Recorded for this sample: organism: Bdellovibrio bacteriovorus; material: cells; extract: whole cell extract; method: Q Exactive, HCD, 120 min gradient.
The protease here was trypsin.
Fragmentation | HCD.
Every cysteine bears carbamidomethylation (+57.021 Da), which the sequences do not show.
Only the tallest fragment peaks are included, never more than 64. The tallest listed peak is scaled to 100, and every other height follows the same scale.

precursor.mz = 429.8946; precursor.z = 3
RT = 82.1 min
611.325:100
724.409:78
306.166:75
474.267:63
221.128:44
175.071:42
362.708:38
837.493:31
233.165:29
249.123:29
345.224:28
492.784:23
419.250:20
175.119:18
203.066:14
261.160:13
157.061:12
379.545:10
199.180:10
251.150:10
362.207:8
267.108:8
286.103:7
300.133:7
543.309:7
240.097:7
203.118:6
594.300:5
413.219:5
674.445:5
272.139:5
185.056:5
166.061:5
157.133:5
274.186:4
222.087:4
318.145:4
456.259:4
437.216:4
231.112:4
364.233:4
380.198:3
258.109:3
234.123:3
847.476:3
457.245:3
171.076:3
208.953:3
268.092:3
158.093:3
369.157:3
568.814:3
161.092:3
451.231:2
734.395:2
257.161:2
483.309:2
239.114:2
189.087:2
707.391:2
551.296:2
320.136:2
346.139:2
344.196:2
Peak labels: y1 175.12, y2 274.19, y3 345.22, y4 474.27, y5 611.33, y5++ 306.17, y6 724.41, y6++ 362.71, y7 837.49, y7++ 419.25, y8++ 492.78, y9++ 543.31, b2 203.07, y1-NH3 158.09, y2-NH3 257.16, y4-H2O 456.26, y4-NH3 457.25, y5-NH3 594.30, b2-H2O 185.06, b3-H2O 286.10, a2 175.07, internal ST-CO 161.09, internal ST-H2O 171.08, internal ST 189.09, internal TF-CO 221.13, internal TF-H2O 231.11, internal FI-CO 233.17, internal HE-CO 239.11, internal TF 249.12, internal IH 251.15, internal FI 261.16, internal HE 267.11, internal TFI-H2O 344.20, internal TFI 362.21, internal IIH 364.23, internal HEAV 437.22, internal IHEA 451.23
Candidate: DSTFIIHEAVR (0.99)
PTMs: none
Formula: C57H90N16O18
Mass error: +0.1 ppm
Matched intensity: 86%
Backbone bonds with an ion: 9 of 10
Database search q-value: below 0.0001
Protein: Large ribosomal subunit protein uL13 (rplM, Q6MQH5)
Residues: 96-106
Species: Bdellovibrio bacteriovorus
Measured neutral mass: 1286.662 Da